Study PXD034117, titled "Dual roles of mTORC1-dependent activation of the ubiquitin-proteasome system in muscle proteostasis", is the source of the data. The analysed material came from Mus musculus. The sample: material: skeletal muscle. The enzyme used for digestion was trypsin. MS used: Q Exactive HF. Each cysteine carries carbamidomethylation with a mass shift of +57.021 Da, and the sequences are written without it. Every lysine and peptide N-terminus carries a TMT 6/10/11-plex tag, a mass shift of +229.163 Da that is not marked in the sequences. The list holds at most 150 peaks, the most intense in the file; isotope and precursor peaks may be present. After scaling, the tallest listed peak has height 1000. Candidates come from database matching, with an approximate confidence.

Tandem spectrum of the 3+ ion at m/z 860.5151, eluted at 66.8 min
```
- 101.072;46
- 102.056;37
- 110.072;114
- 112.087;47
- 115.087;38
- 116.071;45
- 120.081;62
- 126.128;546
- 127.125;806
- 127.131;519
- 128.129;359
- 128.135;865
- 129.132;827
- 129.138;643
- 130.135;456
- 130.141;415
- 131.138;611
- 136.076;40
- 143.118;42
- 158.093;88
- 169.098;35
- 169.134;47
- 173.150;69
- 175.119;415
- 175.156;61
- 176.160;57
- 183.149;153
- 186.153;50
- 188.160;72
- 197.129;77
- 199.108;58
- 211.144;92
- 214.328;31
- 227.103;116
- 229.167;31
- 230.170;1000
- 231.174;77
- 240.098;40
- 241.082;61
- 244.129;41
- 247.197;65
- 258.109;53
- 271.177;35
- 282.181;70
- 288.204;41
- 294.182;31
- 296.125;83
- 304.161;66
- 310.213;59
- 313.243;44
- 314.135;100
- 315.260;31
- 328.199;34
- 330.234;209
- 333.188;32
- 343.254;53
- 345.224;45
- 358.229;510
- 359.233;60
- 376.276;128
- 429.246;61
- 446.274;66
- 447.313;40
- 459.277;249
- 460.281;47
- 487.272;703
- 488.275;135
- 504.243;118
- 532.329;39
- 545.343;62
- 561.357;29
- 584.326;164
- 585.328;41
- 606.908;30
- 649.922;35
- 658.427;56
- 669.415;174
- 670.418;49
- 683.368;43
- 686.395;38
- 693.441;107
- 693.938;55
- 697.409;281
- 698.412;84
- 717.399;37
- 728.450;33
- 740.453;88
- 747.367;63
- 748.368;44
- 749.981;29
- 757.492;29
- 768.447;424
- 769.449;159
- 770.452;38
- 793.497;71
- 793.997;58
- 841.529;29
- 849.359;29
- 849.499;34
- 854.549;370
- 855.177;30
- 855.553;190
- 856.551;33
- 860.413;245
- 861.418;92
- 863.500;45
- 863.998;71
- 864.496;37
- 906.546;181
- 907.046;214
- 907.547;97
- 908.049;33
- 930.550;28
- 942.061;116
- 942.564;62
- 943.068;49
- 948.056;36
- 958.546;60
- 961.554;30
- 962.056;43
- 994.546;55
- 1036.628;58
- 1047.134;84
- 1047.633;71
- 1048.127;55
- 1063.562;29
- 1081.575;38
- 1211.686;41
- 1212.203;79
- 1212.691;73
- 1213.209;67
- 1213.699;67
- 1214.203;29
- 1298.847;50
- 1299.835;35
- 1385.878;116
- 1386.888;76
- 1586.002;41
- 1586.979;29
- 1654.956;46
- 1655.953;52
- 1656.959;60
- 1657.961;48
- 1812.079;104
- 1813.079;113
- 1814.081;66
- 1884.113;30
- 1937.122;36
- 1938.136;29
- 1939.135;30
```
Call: QEPIAPESISSKPVIVTGLR (secure, 99%)
Modified residues: only the fixed ones; Monoisotopic mass: 2578.5100 Da; Precursor mass error: +5.2 ppm; Backbone bonds with an ion: 17 of 19; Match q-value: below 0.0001; Source protein: Titin (Ttn, A2ASS6); Protein positions: 34629-34648; Species: Mus musculus
Fragment matches: 101.072: imm(Q); 102.056: imm(E); 112.087: imm(R-NH3); 126.128: reporter ion; 127.125: reporter ion; 127.131: reporter ion; 128.129: reporter ion; 128.135: reporter ion; 129.132: reporter ion; 129.138: reporter ion; 130.135: reporter ion; 130.141: reporter ion; 131.138: reporter ion; 158.093: y1-NH3; 169.098: int(AP); 169.134: int(PV-CO); 175.119: y1; 183.149: int(PI-CO); 197.129: int(PV); 199.108: int(EP-CO); 211.144: int(PI); 227.103: int(EP); 230.170: intact tag; 231.174: intact tag M+1; 271.177: y2-NH3; 282.181: int(PIA); 288.204: y2; 296.125: int(PES-H2O); 310.213: int(PVI); 314.135: int(PES); 328.199: y3-NH3; 330.234: a1; 345.224: y3; 358.229: b1; 359.233: b1 M+1; 429.246: y4-NH3; 446.274: y4; 459.277: a2; 460.281: a2 M+1; 487.272: b2; 488.275: b2 M+1; 532.329: int(SSK); 545.343: y5; 584.326: b3; 585.328: b3 M+1; 649.922: y10²⁺; 658.427: y6; 669.415: a4; 670.418: a4 M+1; 693.441: y11²⁺; 693.938: y11²⁺ M+1; 697.409: b4; 698.412: b4 M+1; 740.453: a5; 749.981: y12²⁺; 757.492: y7; 768.447: b5; 769.449: b5 M+1; 770.452: b5 M+2; 793.497: y13²⁺; 793.997: y13²⁺ M+1; 849.499: y14-NH3²⁺; 854.549: y8; 855.553: y8 M+1; 856.551: y8 M+2; 863.500: b12²⁺; 863.998: b12²⁺ M+1; 864.496: b12²⁺ M+2; 906.546: y15²⁺; 907.046: y15²⁺ M+1; 907.547: y15²⁺ M+2; 908.049: y15²⁺ M+3; 942.061: y16²⁺; 942.564: y16²⁺ M+1; 943.068: y16²⁺ M+2; 961.554: b14²⁺; 962.056: b14²⁺ M+1; 994.546: b7; 1047.134: y18²⁺; 1047.633: y18²⁺ M+1; 1048.127: y18²⁺ M+2; 1063.562: b8-H2O; 1081.575: b8; 1298.847: y10; 1385.878: y11; 1386.888: y11 M+1; 1586.002: y13; 1812.079: y15; 1813.079: y15 M+1; 1814.081: y15 M+2